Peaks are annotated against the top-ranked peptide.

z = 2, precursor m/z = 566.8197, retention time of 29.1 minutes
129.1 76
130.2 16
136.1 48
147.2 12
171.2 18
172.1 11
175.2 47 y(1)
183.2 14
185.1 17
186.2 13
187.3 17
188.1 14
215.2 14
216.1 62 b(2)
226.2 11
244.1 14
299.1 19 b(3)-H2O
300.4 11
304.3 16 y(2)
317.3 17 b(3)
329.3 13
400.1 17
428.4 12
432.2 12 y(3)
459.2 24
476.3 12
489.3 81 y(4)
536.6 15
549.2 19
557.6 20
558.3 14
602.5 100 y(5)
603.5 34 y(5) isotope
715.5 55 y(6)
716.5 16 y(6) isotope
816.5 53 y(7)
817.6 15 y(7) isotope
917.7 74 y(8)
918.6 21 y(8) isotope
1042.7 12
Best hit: TNTTILGKER
Probability: 0.75
Next best: TNTTLLGKER, probability 0.20
Leucine and isoleucine cannot be told apart here.
Measured neutral mass: 1131.625 Da

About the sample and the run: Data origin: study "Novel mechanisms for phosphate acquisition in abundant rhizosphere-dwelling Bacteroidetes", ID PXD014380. Source organism: Flavobacterium sp. 316. Cultures in Minimal A medium (glucose) with 1.4 mM or 50 µM KH2PO4, harvested mid-exponential (~18 h); tryptic peptides, nanoLC reversed phase C18 (PepMap), Orbitrap Fusion, HCD with ion trap MS2, label-free quantification (MaxQuant). Cleaved with trypsin. Tandem mass spectra were obtained on Orbitrap Fusion ETD. MS2 resolution: low (0.5 m/z tolerance).